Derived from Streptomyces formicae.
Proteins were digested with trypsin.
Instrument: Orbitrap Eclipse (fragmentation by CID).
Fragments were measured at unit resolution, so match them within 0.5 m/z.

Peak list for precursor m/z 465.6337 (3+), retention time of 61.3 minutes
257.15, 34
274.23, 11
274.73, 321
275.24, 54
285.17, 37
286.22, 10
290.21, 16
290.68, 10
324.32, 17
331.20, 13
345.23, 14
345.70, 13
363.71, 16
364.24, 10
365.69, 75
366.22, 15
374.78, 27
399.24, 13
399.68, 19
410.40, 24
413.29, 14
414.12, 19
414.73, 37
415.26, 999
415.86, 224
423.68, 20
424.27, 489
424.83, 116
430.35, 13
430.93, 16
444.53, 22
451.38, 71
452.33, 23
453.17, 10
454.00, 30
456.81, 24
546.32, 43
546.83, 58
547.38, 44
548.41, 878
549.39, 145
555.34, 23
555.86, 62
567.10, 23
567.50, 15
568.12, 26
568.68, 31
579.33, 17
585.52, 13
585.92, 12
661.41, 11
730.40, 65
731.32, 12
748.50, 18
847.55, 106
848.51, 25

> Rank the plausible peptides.
(tmtpro)-ASVVSVPK(tmtpro)
Confidence: good, 95%

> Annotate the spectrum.
b6-H2O^2+ (415.26), y2 (548.41), b6^2+ (424.27), y2^2+ (274.73), y2 isotope (549.39), b6 (847.55), y1 (451.38), b5^2+ (374.78), b6 isotope (848.51), y1 isotope (452.33)

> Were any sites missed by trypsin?
None.

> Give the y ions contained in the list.
y1 and y2.

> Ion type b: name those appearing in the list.
b5 and b6.